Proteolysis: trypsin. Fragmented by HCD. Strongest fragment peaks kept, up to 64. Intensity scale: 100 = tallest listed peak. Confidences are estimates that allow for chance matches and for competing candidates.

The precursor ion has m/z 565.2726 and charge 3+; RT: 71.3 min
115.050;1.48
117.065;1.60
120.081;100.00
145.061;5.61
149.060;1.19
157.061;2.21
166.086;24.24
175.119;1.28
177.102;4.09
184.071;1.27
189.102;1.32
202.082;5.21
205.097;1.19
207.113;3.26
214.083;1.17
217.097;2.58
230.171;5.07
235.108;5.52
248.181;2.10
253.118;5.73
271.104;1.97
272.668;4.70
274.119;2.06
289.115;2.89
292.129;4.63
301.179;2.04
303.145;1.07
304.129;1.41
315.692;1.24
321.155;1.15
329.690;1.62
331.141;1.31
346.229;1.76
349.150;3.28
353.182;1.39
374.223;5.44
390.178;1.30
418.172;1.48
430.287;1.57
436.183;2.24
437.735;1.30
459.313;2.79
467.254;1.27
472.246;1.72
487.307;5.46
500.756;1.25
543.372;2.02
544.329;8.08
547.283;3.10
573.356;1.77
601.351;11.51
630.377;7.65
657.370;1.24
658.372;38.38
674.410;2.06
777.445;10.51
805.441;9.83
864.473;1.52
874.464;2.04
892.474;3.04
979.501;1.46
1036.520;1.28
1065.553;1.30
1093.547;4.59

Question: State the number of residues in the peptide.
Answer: The peptide has 17 residues.

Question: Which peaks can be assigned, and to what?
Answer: 166.086 y1, 253.118 y2, 374.223 b2, 487.307 b3, 544.329 b4, 601.351 b5, 658.372 b6, 805.441 b7, 892.474 b8, 979.501 b9, 1036.520 b10, 1093.547 b11, 235.108 y2-H2O, 292.129 y3-H2O, 349.150 y4-H2O, 436.183 y5-H2O, 874.464 b8-H2O, 346.229 a2, 459.313 a3, 573.356 a5, 630.377 a6, 777.445 a7, 864.473 a8, 1065.553 a11, 115.050 internal-GG, 117.065 internal-SG-CO, 145.061 internal-SG, 177.102 internal-GF-CO, 184.071 internal-SGG-H2O, 202.082 internal-SGG, 205.097 internal-GF, 289.115 internal-SSGG, 120.081 imm. F, 230.171 tag ion

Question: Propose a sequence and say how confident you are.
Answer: {"[TMT6plex]-GSLGGGFSSGGFSGGSF": 0.99}

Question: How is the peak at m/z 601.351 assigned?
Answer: Ion b5 is the peak at m/z 601.351: the first 5 residues (GSLGG), charge 1+.

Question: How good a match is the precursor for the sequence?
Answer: The error is +0.8 ppm, given a calculated m/z of 565.2722.